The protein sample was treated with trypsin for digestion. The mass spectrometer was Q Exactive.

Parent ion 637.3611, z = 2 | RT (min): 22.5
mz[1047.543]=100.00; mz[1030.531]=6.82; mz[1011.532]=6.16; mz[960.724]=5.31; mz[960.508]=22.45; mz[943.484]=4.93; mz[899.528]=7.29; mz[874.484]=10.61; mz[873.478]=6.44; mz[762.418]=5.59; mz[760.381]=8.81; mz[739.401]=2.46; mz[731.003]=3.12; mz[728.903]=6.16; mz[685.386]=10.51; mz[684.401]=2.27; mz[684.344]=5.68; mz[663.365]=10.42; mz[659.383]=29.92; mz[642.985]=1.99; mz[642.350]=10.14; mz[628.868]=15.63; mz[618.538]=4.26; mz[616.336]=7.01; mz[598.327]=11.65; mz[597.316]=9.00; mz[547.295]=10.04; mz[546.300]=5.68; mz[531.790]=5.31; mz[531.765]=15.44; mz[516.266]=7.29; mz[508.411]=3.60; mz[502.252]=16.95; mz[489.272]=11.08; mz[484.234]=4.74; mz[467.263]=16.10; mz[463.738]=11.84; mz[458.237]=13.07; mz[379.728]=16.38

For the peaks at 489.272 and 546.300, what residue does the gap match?
Spacing 57.028 -> glycine (G), residue mass 57.021.

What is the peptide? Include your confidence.
LLSSDVLGKGER, firm

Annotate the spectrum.
ion	m/z
y4+	489.272
y5+	546.300
y6+	659.383
y7++	379.728
y8+	873.478
y9+	960.508
y10+	1047.543
b5+	516.266
y6-NH3+	642.350
y9-NH3+	943.484

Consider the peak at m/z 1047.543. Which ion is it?
The m/z 1047.543 peak is y10+, meaning the last 10 residues (SSDVLGKGER), charge 1+.